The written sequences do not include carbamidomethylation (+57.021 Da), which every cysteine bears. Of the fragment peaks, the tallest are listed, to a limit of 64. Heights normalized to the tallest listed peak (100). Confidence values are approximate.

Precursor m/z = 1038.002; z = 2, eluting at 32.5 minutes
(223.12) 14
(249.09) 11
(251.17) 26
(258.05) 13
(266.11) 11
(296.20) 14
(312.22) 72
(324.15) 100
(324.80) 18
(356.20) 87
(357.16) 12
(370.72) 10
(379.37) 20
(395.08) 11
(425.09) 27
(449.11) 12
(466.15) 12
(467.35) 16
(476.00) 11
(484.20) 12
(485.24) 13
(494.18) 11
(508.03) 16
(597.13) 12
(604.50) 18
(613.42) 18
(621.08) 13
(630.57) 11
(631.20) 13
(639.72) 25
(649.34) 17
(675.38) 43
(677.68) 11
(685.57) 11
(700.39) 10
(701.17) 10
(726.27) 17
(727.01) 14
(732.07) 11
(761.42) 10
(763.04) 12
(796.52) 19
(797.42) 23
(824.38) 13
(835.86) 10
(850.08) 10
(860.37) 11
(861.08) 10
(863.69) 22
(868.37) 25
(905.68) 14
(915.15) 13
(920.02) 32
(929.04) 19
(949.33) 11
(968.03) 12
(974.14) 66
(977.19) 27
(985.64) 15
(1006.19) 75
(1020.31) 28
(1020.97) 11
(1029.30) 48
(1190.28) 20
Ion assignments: 356.20 -> y3 +HLS, 484.20 -> y4 +Q, 613.42 -> y5 +E, 726.27 -> y6 +I, 797.42 -> y7 +A, 868.37 -> y8 +A, 324.15 -> b2 +WH, 425.09 -> b3 +T, 649.34 -> b5 +SH, 675.38 -> b12++, 466.15 -> y4-H2O, 494.18 -> b4-H2O, 631.20 -> b5-H2O, 296.20 -> a2, 1029.30 -> precursor-H2O++, 357.16 -> y3 M+1
Top hit: WHTSHSQITEAAIEQHLS
Certainty: confident, 99%
Modifications: none
Molecular formula: C90H135N27O30
Cleavages seen: 9 of 17
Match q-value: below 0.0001
Precursor neutral mass: 2073.989 Da
Stretches of unproven order: W1-H2, S4-H5, S6-E10, H16-S18

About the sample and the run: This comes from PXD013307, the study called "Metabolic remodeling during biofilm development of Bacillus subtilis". The biological material was derived from Bacillus subtilis subsp. subtilis NCIB 3610 = ATCC 6051 = DSM 10. Digestion was done with trypsin. Fragmentation technique: HCD. Fragment masses are of low resolution, good to about 0.5 m/z.